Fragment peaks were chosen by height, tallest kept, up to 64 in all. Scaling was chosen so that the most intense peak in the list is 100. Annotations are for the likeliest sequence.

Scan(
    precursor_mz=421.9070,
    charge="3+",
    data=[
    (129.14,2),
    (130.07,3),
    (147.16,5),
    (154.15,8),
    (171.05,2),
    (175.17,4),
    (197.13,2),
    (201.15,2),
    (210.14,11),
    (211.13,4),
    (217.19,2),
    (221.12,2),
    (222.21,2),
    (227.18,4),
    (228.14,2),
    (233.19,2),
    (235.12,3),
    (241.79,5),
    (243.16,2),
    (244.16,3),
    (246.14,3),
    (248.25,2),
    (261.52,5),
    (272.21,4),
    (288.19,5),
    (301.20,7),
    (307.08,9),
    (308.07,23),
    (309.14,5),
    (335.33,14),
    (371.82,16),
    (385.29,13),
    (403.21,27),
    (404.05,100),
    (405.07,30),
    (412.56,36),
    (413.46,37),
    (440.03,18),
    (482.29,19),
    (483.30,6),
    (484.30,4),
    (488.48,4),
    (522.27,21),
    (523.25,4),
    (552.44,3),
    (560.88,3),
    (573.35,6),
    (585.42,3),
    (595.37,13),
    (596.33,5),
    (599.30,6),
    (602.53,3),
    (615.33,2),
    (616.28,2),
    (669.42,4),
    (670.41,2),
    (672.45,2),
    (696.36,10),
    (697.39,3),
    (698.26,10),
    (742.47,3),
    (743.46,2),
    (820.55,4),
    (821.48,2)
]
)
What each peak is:
ion	m/z
a1	129.14
y1	175.17
y2	288.19
b5++	335.33
y5++	371.82
b3	385.29
y6++	440.03
y3	482.29
y3 iso1	483.30
b4	522.27
b4 iso1	523.25
y4	595.37
y4 iso1	596.33
b5	669.42
b5 iso1	670.41
y5	742.47
Putative peptide: RLDHFIH(cam)LR
Probability: 90%
Mods: carbamidomethylation on H7 | Chemical formula: C57H90N20O13 | Error: -0.4 ppm | Bonds covered: 6 of 8 | Protein match: Transcription regulatory protein SNF12 (SNF12, P53628) | Location: 84-92

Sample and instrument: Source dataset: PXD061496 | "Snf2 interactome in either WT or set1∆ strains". Sample: Saccharomyces cerevisiae. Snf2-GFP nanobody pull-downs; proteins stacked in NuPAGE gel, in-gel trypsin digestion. Sample details: material: Snf2-GFP affinity purification; extract: GFP nanobody pull-down, in-gel trypsin digest. Protein cleavage by trypsin. The measurements were made on Orbitrap Fusion. Fragment masses are of low resolution, good to about 0.5 m/z.